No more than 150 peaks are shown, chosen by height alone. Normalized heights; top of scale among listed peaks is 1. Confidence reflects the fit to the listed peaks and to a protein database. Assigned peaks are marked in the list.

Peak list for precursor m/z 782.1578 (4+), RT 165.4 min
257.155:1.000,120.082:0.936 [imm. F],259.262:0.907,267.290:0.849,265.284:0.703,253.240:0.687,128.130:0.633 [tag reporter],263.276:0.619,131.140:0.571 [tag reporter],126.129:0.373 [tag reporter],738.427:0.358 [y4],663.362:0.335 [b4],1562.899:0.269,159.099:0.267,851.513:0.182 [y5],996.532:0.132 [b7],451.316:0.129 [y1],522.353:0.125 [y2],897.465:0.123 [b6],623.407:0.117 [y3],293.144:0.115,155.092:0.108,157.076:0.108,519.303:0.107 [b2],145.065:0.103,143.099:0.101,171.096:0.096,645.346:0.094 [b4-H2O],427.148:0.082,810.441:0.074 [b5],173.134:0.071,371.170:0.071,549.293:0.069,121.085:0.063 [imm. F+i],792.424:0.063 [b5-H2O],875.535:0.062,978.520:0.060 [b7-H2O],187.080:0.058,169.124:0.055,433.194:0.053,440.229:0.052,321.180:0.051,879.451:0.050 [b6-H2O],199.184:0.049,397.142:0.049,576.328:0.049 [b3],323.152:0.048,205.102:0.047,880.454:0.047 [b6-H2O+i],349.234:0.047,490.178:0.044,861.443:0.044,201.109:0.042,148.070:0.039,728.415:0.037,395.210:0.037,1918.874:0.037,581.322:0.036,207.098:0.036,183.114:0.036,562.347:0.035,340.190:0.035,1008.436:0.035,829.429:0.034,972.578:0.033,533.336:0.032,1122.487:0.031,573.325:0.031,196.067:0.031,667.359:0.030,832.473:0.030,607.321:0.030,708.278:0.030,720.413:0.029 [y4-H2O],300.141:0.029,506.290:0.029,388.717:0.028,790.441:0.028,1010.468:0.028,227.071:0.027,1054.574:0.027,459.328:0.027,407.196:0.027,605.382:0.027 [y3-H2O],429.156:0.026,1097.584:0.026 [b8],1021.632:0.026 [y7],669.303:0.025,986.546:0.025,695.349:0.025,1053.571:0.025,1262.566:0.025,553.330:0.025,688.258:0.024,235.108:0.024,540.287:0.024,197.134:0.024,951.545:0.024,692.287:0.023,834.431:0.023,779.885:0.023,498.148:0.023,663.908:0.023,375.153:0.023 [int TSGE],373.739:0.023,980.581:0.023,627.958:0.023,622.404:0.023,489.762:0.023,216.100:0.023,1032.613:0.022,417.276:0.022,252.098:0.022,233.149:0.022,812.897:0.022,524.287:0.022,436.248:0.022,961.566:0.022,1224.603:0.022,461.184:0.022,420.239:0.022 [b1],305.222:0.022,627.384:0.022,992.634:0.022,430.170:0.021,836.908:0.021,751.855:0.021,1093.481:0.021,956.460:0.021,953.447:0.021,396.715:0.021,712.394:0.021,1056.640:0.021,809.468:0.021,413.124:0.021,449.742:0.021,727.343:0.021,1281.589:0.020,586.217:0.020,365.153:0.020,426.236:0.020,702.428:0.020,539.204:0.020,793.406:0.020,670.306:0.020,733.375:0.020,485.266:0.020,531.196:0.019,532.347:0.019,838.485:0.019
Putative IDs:
1. [TMTpro]-DVGSFSVTSGEDAFSSGVAGIIDTAK[TMTpro] | near certain, 99%
Modified residues: a TMTpro tag on the N-terminus and a TMTpro tag on K26 | Molecular formula: C124[13C]14H219N29[15N]4O48 | Calculated monoisotopic mass: 3124.6061 Da | Share of listed intensity explained: 34% | Cleavages seen: 14 of 25

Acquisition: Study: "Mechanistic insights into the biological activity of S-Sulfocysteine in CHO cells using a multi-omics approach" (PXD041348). Sample organism: Cricetulus griseus. Experimental condition: run type: fraction series; strain: CHO-K1 GS; material: cells; extract: tryptic peptides, high pH reversed-phase fraction; fraction: fraction 3. The protease used was trypsin. The peptides were measured on timsTOF Pro.